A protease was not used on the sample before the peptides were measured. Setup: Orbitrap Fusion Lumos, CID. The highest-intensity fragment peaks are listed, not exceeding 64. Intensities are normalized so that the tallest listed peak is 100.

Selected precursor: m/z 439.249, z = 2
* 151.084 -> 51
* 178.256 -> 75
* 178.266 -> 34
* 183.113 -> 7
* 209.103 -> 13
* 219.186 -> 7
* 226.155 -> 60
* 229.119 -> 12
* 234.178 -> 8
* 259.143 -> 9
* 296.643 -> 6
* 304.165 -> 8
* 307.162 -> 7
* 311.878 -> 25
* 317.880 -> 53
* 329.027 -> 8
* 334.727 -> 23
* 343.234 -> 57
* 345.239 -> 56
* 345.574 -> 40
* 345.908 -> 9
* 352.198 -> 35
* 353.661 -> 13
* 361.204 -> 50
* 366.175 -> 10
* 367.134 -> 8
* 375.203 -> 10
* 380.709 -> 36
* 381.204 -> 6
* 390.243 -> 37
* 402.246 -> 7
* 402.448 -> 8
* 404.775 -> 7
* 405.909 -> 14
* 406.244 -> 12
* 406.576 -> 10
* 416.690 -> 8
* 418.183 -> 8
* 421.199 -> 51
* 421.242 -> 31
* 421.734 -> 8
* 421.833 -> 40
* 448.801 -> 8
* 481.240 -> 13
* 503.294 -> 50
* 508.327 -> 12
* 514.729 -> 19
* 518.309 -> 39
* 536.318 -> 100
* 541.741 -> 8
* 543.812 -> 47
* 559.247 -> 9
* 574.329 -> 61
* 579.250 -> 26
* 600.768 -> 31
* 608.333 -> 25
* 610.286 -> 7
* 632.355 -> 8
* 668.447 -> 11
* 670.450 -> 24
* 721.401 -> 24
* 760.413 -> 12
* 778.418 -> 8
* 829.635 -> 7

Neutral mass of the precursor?
Computed: 876.483 Da. Method: (m/z − 1.00728) × 2.

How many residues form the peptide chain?
Its length is 8 residues.

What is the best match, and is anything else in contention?
VGFATRQV
Match confidence: 99%
Close rivals: -

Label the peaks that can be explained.
y5 (574.329); y6++ (361.204); y4 (503.294); b7++ (380.709); y6-H2O++ (352.198); y6 (721.401); y2-NH3 (229.119); b7 (760.413); b4 (375.203); y7 (778.418); b3 (304.165); b6 (632.355); y3 (402.246); y7-NH3++ (381.204)

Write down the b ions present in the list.
b3, b4, b6 and b7.

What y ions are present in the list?
y3, y4, y5, y6 and y7.